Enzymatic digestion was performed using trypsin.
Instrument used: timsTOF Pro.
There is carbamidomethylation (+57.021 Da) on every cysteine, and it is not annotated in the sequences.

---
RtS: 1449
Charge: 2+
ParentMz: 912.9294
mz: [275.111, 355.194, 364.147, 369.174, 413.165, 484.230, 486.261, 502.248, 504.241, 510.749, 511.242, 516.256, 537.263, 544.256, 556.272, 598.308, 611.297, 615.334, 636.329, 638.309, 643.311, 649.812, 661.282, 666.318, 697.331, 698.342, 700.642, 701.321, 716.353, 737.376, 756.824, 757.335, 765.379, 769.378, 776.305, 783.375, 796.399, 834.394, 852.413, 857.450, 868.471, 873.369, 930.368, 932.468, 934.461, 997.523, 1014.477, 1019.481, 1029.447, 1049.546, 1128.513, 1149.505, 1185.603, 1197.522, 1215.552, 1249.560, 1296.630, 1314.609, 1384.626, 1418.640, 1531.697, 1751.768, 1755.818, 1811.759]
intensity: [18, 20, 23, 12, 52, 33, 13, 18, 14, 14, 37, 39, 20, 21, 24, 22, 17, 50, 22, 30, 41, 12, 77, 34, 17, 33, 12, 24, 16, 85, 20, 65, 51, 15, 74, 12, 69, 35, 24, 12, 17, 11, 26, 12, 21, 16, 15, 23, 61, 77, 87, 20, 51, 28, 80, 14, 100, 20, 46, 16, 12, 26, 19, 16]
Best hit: EYAPAEDPGVVSVSEIY
Estimated probability: 0.99
Chemical formula: C82H121N17O30; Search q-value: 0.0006; Precursor neutral mass: 1823.844 Da
Fragment matches:
364.147: b3
369.174: internal APAE
413.165: internal PAED
511.242: y4
661.282: b6
697.331: y6
776.305: b7
796.399: y7
873.369: b8
930.368: b9
1029.447: b10
1049.546: y10
1128.513: b11
1197.522: b12-H2O
1215.552: b12
1296.630: b13-H2O
1314.609: b13